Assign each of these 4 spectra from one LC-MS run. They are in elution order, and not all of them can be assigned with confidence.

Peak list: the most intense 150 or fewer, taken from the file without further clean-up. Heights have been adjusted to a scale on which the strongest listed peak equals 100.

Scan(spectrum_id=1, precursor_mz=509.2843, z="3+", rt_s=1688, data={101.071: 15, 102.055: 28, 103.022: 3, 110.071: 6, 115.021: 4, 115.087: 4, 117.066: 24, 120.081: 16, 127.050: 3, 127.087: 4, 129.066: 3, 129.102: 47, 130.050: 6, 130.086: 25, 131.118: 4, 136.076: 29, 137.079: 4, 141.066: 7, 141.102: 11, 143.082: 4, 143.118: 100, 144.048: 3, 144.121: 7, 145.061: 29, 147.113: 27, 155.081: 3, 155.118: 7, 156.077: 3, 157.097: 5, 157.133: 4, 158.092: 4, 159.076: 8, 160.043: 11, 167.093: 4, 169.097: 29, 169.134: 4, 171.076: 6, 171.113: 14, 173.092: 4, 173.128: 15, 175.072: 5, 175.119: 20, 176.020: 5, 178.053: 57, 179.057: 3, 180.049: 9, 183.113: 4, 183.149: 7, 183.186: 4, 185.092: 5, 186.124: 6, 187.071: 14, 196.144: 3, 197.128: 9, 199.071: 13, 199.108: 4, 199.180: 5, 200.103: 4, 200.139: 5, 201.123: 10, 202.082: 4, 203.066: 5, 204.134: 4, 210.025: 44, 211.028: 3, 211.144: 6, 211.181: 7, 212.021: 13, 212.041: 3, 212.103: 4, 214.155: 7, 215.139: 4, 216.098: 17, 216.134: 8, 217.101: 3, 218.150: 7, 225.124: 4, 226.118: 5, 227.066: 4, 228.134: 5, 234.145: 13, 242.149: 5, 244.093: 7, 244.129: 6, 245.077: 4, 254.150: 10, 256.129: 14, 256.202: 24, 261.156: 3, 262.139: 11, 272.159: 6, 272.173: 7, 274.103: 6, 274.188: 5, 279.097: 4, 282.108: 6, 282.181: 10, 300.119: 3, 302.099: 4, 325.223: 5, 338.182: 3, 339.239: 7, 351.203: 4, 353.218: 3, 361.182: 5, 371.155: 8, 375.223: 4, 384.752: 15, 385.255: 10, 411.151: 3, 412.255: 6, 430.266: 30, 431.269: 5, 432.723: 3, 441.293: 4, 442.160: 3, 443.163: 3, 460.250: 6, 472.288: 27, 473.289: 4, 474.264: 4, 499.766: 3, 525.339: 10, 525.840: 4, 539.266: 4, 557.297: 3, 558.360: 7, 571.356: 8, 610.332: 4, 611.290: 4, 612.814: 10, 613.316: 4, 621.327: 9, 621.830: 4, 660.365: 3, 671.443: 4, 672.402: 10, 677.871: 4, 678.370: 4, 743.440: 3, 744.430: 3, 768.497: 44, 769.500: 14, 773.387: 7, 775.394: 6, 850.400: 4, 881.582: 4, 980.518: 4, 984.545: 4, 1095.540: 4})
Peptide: SGEDSPALPIKPVSK picked at isotope +1
Reliability: 90%
Other contenders: none in contention
Molecular formula: C67H113N17O23 | Residues whose order the peaks leave open: S1-G2, D4-S5, P6-A7, P12-V13
Matched peaks: {"147.11": "y1", "234.15": "y2", "430.27": "y4", "558.36": "y5", "671.44": "y6", "768.50": "y7", "384.75": "y7²⁺", "881.58": "y8", "441.29": "y8²⁺", "525.34": "y10²⁺", "145.06": "b2", "274.10": "b3", "129.10": "y1-H2O", "130.09": "y1-NH3", "216.13": "y2-H2O", "412.26": "y4-H2O", "127.05": "b2-H2O", "117.07": "a2", "256.13": "int. SPA", "282.11": "int. DSP-H2O", "282.18": "int. PAL", "300.12": "int. DSP", "302.10": "int. GED", "325.22": "int. KPV", "339.24": "int. PIK", "371.16": "int. DSPA", "102.06": "immonium E", "385.26": "y7²⁺+i", "431.27": "y4+i", "525.84": "y10²⁺+i", "769.50": "y7+i"}

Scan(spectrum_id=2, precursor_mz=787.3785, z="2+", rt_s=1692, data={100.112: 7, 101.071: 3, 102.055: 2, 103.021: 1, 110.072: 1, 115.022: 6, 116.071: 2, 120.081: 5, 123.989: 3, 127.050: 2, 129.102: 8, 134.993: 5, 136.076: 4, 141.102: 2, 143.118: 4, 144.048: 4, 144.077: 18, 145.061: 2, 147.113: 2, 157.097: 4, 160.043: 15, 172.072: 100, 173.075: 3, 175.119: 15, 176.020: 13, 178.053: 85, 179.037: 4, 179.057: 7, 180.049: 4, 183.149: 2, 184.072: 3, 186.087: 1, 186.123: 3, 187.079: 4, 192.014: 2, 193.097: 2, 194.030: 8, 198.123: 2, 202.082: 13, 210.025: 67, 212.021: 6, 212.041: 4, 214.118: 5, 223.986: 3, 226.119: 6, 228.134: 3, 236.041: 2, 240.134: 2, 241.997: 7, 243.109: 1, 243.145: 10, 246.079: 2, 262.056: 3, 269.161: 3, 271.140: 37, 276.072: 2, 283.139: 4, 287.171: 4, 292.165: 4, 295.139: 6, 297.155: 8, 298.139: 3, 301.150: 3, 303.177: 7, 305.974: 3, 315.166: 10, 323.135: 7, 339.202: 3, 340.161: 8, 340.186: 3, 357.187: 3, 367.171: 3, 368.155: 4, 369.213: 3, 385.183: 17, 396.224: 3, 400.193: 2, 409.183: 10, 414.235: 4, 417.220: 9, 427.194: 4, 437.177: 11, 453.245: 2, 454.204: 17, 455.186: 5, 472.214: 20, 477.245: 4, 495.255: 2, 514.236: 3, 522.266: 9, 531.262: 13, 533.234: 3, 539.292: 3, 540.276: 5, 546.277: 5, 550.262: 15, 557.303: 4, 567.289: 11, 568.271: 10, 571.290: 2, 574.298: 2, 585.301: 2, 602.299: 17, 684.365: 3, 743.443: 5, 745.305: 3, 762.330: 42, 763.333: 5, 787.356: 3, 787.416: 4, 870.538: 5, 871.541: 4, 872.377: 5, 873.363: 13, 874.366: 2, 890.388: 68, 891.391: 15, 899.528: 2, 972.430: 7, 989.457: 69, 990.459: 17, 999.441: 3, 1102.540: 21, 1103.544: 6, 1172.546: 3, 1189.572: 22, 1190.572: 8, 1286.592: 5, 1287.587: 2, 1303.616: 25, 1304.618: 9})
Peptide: [+57.0215]-GGVNSLVQC[+57.0215]ANNQR
Reliability: 70%
Other contenders: none in contention
Matched peaks: {"175.12": "y1", "303.18": "y2", "417.22": "y3", "531.26": "y4", "602.30": "y5", "762.33": "y6", "890.39": "y7", "989.46": "y8", "1102.54": "y9", "1189.57": "y10", "1303.62": "y11", "172.07": "b2", "271.14": "b3", "385.18": "b4", "472.21": "b5", "585.30": "b6", "684.37": "b7", "400.19": "y3-NH3", "514.24": "y4-NH3", "745.31": "y6-NH3", "873.36": "y7-NH3", "972.43": "y8-NH3", "1172.55": "y10-NH3", "1286.59": "y11-NH3", "367.17": "b4-H2O", "368.16": "b4-NH3", "454.20": "b5-H2O", "455.19": "b5-NH3", "567.29": "b6-H2O", "568.27": "b6-NH3", "144.08": "a2", "243.15": "a3", "357.19": "a4", "557.30": "a6", "129.10": "int. GV-CO", "157.10": "int. GV", "184.07": "int. NS-H2O", "186.09": "int. AN", "186.12": "int. VN-CO", "202.08": "int. NS", "214.12": "int. VN", "228.13": "int. VQ", "243.11": "int. NQ", "283.14": "int. VNS-H2O", "297.16": "int. NSL-H2O", "301.15": "int. VNS", "315.17": "int. NSL", "414.24": "int. VNSL", "101.07": "immonium Q", "173.08": "b2+i", "763.33": "y6+i", "874.37": "y7-NH3+i", "891.39": "y7+i", "990.46": "y8+i", "1103.54": "y9+i", "1190.57": "y10+i", "1287.59": "y11-NH3+i", "1304.62": "y11+i"}

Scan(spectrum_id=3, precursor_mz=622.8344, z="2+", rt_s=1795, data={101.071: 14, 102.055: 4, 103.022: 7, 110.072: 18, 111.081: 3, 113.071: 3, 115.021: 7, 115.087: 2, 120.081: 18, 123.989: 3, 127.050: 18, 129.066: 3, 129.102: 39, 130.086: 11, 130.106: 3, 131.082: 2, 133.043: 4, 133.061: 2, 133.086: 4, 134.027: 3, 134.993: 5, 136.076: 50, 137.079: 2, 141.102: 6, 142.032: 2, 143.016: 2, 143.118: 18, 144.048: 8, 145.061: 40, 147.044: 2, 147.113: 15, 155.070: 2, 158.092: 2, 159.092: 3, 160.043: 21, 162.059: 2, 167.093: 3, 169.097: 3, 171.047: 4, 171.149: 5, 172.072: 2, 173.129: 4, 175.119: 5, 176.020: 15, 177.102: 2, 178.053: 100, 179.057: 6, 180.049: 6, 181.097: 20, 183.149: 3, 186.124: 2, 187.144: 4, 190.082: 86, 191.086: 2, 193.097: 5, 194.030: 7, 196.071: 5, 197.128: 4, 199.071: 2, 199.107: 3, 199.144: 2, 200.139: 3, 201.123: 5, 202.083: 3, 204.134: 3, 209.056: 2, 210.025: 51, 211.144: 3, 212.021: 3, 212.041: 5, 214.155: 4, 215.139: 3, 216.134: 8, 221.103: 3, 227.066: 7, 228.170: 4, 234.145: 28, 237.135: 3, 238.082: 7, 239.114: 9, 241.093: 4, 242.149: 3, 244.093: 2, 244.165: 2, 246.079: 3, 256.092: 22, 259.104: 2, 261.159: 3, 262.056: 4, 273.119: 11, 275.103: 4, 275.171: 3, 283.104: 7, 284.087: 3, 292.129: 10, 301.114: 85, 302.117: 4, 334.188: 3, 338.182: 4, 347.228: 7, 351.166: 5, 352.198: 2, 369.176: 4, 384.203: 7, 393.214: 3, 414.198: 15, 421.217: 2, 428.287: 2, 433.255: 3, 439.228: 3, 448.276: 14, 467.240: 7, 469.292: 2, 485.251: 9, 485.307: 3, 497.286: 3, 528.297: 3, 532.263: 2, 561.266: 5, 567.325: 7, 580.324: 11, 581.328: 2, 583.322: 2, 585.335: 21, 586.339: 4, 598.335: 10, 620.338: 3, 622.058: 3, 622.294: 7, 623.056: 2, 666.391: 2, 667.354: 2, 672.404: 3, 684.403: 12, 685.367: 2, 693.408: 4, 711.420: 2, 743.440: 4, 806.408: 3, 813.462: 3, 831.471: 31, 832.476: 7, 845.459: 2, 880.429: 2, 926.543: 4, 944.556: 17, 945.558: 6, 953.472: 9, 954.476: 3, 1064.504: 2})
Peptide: [+57.0215]-DQIFVHTISK
Reliability: 65%
Other contenders: D[+57.0215]QIFVHTISK [5%]
Too few site-determining ions to place the modification firmly.
Matched peaks for the leading candidate: {"147.11": "y1", "234.15": "y2", "347.23": "y3", "448.28": "y4", "585.34": "y5", "684.40": "y6", "831.47": "y7", "944.56": "y8", "301.11": "b2", "414.20": "b3", "561.27": "b4", "129.10": "y1-H2O", "130.09": "y1-NH3", "216.13": "y2-H2O", "567.33": "y5-H2O", "666.39": "y6-H2O", "813.46": "y7-H2O", "926.54": "y8-H2O", "528.30": "y9-NH3²⁺", "283.10": "b2-H2O", "284.09": "b2-NH3", "880.43": "b7-H2O", "145.06": "a1", "273.12": "a2", "334.19": "int. HTI-H2O", "338.18": "int. VHT", "352.20": "int. HTI", "384.20": "int. FVH", "439.23": "int. HTIS", "485.25": "int. FVHT", "497.29": "int. IFVH", "101.07": "immonium Q", "110.07": "immonium H", "120.08": "immonium F", "130.11": "y1-H2O+i", "302.12": "b2+i", "586.34": "y5+i", "832.48": "y7+i", "945.56": "y8+i"}

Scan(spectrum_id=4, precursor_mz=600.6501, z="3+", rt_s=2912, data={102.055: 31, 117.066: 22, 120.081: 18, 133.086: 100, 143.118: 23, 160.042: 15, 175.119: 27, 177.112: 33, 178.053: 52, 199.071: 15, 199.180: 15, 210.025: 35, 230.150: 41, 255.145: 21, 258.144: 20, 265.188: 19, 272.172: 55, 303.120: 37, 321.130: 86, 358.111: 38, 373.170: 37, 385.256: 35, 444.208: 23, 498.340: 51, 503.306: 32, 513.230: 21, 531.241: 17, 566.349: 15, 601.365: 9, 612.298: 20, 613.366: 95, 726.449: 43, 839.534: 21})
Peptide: [+57.0215]-SLDASVDSELLDILPR
Reliability: 70%
Other contenders: none in contention
Matched peaks: {"175.12": "y1", "272.17": "y2", "385.26": "y3", "498.34": "y4", "613.37": "y5", "726.45": "y6", "839.53": "y7", "258.14": "b2", "373.17": "b3", "444.21": "b4", "531.24": "b5", "255.15": "y2-NH3", "513.23": "b5-H2O", "612.30": "b6-H2O", "117.07": "a1", "230.15": "a2", "102.06": "immonium E"}

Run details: This one is from Macrostomum lignano. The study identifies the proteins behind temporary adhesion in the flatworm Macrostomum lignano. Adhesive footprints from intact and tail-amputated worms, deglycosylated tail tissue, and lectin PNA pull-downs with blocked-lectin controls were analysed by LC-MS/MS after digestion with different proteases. Footprint, tail tissue or PNA pull-down proteins reduced (DTT), alkylated (iodoacetamide), digested with trypsin, chymotrypsin, V8, LysC or LysN, ZipTip C18 cleanup; nano-HPLC C18 column coupled to Q Exactive. Conditions of this sample: strain: DV1; material: adhesive footprints. Cleaved with trypsin. Acquisition: HCD on Q Exactive.